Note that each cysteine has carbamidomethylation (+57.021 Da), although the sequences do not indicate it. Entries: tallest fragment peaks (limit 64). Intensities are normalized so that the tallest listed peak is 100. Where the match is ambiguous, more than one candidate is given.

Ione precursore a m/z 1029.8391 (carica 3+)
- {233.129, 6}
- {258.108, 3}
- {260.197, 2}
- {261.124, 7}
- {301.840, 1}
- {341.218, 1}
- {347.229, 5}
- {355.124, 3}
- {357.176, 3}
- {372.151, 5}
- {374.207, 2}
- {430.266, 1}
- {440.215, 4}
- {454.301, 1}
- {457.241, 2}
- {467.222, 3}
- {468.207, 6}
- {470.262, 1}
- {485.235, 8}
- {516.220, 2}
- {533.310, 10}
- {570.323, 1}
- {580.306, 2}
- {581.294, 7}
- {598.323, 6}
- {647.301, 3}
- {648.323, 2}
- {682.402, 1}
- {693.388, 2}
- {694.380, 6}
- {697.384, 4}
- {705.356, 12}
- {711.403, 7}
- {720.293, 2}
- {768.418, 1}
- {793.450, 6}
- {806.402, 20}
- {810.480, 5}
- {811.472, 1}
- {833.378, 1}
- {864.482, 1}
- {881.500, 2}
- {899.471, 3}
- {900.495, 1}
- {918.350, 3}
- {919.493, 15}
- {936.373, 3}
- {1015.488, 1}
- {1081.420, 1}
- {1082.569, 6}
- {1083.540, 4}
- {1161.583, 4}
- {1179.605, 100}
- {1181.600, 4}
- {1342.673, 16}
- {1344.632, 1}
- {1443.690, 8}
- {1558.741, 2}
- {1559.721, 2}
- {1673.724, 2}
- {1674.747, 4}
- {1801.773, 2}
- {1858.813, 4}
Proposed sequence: QENIILVAGSGFGGADDTYPYLTGDWSIK
How sure: firm, 99%
Molecular formula: C140H207N33O46
Calculated mass: 3086.4873 Da
Error: +2.6 ppm
Matched intensity: 85%
Bonds covered: 19 of 28
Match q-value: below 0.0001
Source protein: Fatty acid synthase subunit beta (SMACR_00840, A0A8S8ZKQ6)
Protein's organism: Sordaria macrospora
Neutral mass: 3086.495 Da
Order taken from the database: Q1-E2, G9-G11, F12-D16, P20-Y21, I28-K29
Ions assigned:
y10	1179.605
y7	806.402
y11	1342.673
y8	919.493
y6	705.356
y4	533.310
b4	485.235
y12	1443.690
b5-NH3	581.294
b6	711.403
internal YP	261.124
b6-NH3	694.380
internal YP-CO	233.129
b4-NH3	468.207
b11	1082.569
b7-NH3	793.450
b5	598.323
b7	810.480
y3	347.229
b3	372.151
y10-H2O	1161.583
b3-NH3	355.124
internal ENI	357.176
internal PYLTGD	647.301
b2	258.108
b4-H2O	467.222
a4	457.241
b8	881.500
y5	648.323
b6-H2O	693.388
b5-H2O	580.306
y13	1558.741
internal PYL	374.207
y2	260.197
internal NIIL	454.301
internal ENII	470.262
internal NII	341.218
a5	570.323
b8-NH3	864.482

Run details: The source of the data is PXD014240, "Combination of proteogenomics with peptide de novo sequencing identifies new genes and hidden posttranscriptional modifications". In terms of species, the sample is from Sordaria macrospora. The sample: strain: R19027 (wild type); genotype: wild type; genome: PRJNA391581; material: mycelium; time: 7 days; medium: BMM liquid medium; method: trypsin digestion, pH 8. Digestion was done with trypsin.